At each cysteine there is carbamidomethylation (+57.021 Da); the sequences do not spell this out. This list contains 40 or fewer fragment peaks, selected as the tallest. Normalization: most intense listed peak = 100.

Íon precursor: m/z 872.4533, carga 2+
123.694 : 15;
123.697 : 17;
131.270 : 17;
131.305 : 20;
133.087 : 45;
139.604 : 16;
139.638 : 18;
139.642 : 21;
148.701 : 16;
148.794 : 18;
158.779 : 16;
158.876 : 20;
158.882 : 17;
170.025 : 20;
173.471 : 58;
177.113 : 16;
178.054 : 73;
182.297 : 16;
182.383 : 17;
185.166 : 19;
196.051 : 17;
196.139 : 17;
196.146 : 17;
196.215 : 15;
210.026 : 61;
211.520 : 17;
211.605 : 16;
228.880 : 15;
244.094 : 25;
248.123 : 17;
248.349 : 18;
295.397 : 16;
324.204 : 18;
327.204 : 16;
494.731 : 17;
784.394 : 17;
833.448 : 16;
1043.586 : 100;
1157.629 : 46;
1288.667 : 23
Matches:
1) VLNEMNPIEAMELLK (confidence 90%)
Mods: none
Formula: C76H130N18O24S2
Calculated monoisotopic mass: 1742.8947 Da
Precursor error: -1.5 ppm
Share of listed intensity explained: 23%
Protein match: Transcription termination factor Rho (rho, Q1PUV0)
Position in protein: 418-432
Taxon: Kuenenia stuttgartiensis
Observed mass: 1742.892 Da
Identified fragments:
| m/z | ion |
|---|---|
| 185.166 | a2 |
| 327.204 | b3 |
| 833.448 | y7 |
| 1043.586 | y9 |
| 1157.629 | y10 |
| 1288.667 | y11 |

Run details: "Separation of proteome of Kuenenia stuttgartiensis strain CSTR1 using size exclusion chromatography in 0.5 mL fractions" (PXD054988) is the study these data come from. This one is from Candidatus Kuenenia stuttgartensis. The sample: run type: fraction series; strain: CSTR1; material: cell extract; extract: size exclusion fraction F18 (0.5 mL); fraction: F18. The proteins were cleaved with trypsin. Instrument: Orbitrap Fusion; fragmentation: HCD.